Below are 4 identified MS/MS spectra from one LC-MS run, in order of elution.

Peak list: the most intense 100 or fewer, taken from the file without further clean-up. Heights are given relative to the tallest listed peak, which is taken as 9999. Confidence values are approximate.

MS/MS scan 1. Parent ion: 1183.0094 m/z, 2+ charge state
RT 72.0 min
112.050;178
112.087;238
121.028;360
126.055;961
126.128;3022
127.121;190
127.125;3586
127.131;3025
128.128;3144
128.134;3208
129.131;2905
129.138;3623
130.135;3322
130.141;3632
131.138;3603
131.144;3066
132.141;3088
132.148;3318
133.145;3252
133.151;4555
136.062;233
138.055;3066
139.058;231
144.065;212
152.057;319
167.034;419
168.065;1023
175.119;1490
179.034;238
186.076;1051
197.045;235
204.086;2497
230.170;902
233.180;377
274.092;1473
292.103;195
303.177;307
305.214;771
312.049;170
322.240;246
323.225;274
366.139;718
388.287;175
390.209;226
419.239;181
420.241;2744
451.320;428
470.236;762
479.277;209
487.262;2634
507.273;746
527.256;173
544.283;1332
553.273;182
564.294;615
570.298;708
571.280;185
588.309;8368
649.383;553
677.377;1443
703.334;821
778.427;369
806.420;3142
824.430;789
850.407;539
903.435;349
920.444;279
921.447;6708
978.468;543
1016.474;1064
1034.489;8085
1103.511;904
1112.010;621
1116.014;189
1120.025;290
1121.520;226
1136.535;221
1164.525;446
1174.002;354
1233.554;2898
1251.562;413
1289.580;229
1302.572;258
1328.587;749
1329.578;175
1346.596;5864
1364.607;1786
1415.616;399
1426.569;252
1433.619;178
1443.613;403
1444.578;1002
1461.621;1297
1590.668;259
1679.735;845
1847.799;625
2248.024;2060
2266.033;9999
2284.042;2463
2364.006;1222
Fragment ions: 112.087 is imm R-NH3, 126.128 is reporter, 127.121 is reporter, 127.125 is reporter, 127.131 is reporter, 128.128 is reporter, 128.134 is reporter, 129.131 is reporter, 129.138 is reporter, 130.135 is reporter, 130.141 is reporter, 131.138 is reporter, 131.144 is reporter, 132.141 is reporter, 132.148 is reporter, 133.145 is reporter, 133.151 is reporter, 175.119 is y1, 303.177 is y2, 305.214 is tag ion, 390.209 is y3, 420.241 is b1, 470.236 is y4-NH3, 479.277 is a2, 487.262 is y4, 507.273 is b2, 564.294 is b3, 570.298 is y5-H2O, 571.280 is y5-NH3, 588.309 is y5, 649.383 is a4, 677.377 is b4, 703.334 is y6, 778.427 is a5, 806.420 is b5, 850.407 is y7, 903.435 is b6-H2O, 921.447 is b6, 978.468 is b7, 1016.474 is y9-H2O, 1034.489 is y9, 1103.511 is y10-H3PO4, 1136.535 is a9, 1164.525 is b9, 1174.002 is p-H2O^2, 1233.554 is b10-H3PO4, 1289.580 is y12-H3PO4, 1346.596 is y13-H3PO4, 1426.569 is y13-H2O, 1444.578 is y13, 1461.621 is y14-H3PO4, 1590.668 is y15-H3PO4, 1679.735 is b14-H3PO4, 1847.799 is y18-H3PO4
ID: [TMTpro]-DSGLEDGGES[Phospho]PSFDTPSQR [95%]
PTMs: a TMTpro tag on the N-terminus and phosphorylation on S10; Matched intensity: 73%; Bonds covered: 16 of 18; Order not fixed by the main ion series: G8-E9, P11-S12

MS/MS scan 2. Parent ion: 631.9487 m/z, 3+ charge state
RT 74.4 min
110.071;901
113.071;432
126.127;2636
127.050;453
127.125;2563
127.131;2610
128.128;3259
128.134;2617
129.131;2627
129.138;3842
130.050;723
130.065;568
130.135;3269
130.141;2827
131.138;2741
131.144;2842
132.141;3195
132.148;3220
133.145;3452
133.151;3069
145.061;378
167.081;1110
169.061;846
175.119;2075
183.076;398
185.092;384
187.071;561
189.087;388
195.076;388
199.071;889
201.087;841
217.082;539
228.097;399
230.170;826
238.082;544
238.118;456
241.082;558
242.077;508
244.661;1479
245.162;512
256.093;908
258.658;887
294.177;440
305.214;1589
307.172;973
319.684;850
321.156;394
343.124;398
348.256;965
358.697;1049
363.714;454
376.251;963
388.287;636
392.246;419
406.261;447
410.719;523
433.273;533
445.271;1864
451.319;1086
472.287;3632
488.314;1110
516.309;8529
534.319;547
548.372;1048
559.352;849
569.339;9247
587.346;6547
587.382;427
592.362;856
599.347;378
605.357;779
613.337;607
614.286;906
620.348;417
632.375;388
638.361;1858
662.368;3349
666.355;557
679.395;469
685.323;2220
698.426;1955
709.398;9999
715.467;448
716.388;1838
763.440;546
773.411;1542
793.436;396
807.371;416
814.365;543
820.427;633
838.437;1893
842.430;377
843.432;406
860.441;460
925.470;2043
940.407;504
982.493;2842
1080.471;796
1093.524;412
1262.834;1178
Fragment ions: 126.127 is reporter, 127.050 is int(GS-H2O), 127.125 is reporter, 127.131 is reporter, 128.128 is reporter, 128.134 is reporter, 129.131 is reporter, 129.138 is reporter, 130.135 is reporter, 130.141 is reporter, 131.138 is reporter, 131.144 is reporter, 132.141 is reporter, 132.148 is reporter, 133.145 is reporter, 133.151 is reporter, 145.061 is int(GS), 167.081 is int(PS-H2O), 169.061 is int(EG-H2O), 175.119 is y1, 183.076 is int(AE-H2O), 185.092 is int(PS), 187.071 is int(EG), 189.087 is int(SE-CO), 199.071 is int(SE-H2O), 201.087 is int(AE), 217.082 is int(SE), 305.214 is tag ion, 319.684 is y6-H3PO4^2, 348.256 is a1, 376.251 is b1, 445.271 is b2-H3PO4, 472.287 is y4, 516.309 is b3-H3PO4, 569.339 is y5, 587.346 is b4-H3PO4, 614.286 is b3, 638.361 is y6-H3PO4, 685.323 is b4, 709.398 is y7-H3PO4, 716.388 is b5-H3PO4, 773.411 is b6-H3PO4, 807.371 is y7, 814.365 is b5, 838.437 is y8-H3PO4, 860.441 is b7-H3PO4, 925.470 is y9-H3PO4, 940.407 is b7-H2O, 982.493 is y10-H3PO4, 1080.471 is y10
ID: [TMTpro]-AS[Phospho]AAEGSEAS[Phospho]PPSLR [99%]
PTMs: a TMTpro tag on the N-terminus, phosphorylation on S2 and phosphorylation on S10; Matched intensity: 76%; Bonds covered: 8 of 14; Order not fixed by the main ion series: S2-A3, G6-E8, A9-S10, P12-L14

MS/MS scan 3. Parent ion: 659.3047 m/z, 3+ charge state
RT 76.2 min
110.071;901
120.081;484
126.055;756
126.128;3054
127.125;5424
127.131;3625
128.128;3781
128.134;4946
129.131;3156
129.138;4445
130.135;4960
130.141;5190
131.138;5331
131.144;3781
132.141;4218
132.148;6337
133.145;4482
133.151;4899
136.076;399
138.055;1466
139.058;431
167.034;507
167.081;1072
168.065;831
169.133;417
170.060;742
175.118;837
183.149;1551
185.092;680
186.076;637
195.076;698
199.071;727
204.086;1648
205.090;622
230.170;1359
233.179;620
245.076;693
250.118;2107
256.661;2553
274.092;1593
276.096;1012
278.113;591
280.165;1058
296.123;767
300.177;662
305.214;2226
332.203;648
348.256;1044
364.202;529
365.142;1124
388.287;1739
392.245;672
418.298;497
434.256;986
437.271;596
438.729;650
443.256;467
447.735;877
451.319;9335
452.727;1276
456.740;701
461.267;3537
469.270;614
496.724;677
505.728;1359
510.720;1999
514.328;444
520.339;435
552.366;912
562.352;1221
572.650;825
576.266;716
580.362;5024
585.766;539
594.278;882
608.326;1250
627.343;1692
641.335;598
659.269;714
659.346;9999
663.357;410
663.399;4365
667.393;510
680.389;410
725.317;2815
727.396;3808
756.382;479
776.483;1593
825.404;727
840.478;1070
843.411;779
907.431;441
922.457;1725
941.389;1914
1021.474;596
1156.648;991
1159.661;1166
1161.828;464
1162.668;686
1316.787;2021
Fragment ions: 126.128 is reporter, 127.125 is reporter, 127.131 is reporter, 128.128 is reporter, 128.134 is reporter, 129.131 is reporter, 129.138 is reporter, 130.135 is reporter, 130.141 is reporter, 131.138 is reporter, 131.144 is reporter, 132.141 is reporter, 132.148 is reporter, 133.145 is reporter, 133.151 is reporter, 305.214 is tag ion, 332.203 is y3-CH4SO^2, 364.202 is y3^2, 392.245 is b1, 437.271 is y5-CH4SO^2, 451.319 is y1, 461.267 is b2-H3PO4, 469.270 is y5^2, 562.352 is y2-H2O, 580.362 is y2, 663.399 is y3-CH4SO, 725.317 is b4-H2O, 727.396 is y3, 776.483 is y4-CH4SO, 840.478 is y4, 941.389 is b6-H3PO4
ID: [TMTpro]-SS[Phospho]PSES[Phospho]PLM[Oxidation]EK[TMTpro] [98%]
PTMs: a TMTpro tag on the N-terminus, phosphorylation on S2, phosphorylation on S6, oxidation on M9 and a TMTpro tag on K11; Matched intensity: 60%; Bonds covered: 6 of 10; Order not fixed by the main ion series: S2-S6

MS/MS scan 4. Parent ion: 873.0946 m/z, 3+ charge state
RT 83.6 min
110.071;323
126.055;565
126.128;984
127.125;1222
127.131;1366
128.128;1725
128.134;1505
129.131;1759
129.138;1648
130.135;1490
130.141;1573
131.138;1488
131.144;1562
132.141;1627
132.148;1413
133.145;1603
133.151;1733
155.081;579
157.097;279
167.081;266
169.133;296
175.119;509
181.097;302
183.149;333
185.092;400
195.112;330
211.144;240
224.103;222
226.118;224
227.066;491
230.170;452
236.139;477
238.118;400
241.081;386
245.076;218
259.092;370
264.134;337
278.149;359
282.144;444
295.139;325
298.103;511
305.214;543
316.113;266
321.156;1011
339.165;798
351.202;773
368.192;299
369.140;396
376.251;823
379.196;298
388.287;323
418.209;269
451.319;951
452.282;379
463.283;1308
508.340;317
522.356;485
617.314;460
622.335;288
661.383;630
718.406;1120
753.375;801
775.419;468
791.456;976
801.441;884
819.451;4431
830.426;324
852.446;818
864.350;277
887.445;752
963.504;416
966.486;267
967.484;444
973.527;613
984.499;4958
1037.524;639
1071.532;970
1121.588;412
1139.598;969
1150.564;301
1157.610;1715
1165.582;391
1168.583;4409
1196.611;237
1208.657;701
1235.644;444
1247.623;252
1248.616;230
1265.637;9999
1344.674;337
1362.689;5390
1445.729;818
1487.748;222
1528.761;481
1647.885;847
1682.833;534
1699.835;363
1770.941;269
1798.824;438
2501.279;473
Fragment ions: 126.128 is reporter, 127.125 is reporter, 127.131 is reporter, 128.128 is reporter, 128.134 is reporter, 129.131 is reporter, 129.138 is reporter, 130.135 is reporter, 130.141 is reporter, 131.138 is reporter, 131.144 is reporter, 132.141 is reporter, 132.148 is reporter, 133.145 is reporter, 133.151 is reporter, 155.081 is int(PG), 157.097 is int(GV), 167.081 is int(SP-H2O), 175.119 is y1, 185.092 is int(SP), 195.112 is int(PP), 264.134 is int(PPS-H2O), 282.144 is int(PPS), 305.214 is tag ion, 339.165 is int(PSPG), 368.192 is int(PGGGV), 376.251 is b1, 379.196 is int(PPPS), 463.283 is b2, 617.314 is y6, 661.383 is b4, 718.406 is b5, 791.456 is a6, 801.441 is b6-H2O, 819.451 is b6, 830.426 is y9, 887.445 is y10, 973.527 is b8, 984.499 is y11, 1071.532 is y12, 1150.564 is y13-H2O, 1157.610 is b10-H3PO4, 1168.583 is y13, 1247.623 is y14-H2O, 1248.616 is y14-H2O 13C, 1265.637 is y14, 1344.674 is y15-H2O, 1362.689 is y15, 1445.729 is y16-H3PO4, 1798.824 is y19
ID: [TMTpro]-ASPTGTPGTT[Phospho]PPPSPGGGVGGAAWR [98%]
PTMs: a TMTpro tag on the N-terminus and phosphorylation on T10; Matched intensity: 76%; Bonds covered: 15 of 24; Order not fixed by the main ion series: P3-T4, P7-G8, T9-T10, G17-V19, G20-W24

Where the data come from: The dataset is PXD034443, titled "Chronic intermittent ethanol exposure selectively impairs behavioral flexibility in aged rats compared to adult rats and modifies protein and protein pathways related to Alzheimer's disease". The biological source of the sample is Rattus norvegicus. Sample conditions: material: hippocampus; time: aged (70 weeks old at start); extract: phosphopeptide enrichment; tmt mix: ethanol gavage and water gavage rats; fraction: 11. The digestion used trypsin. Source instrument: Q Exactive HF.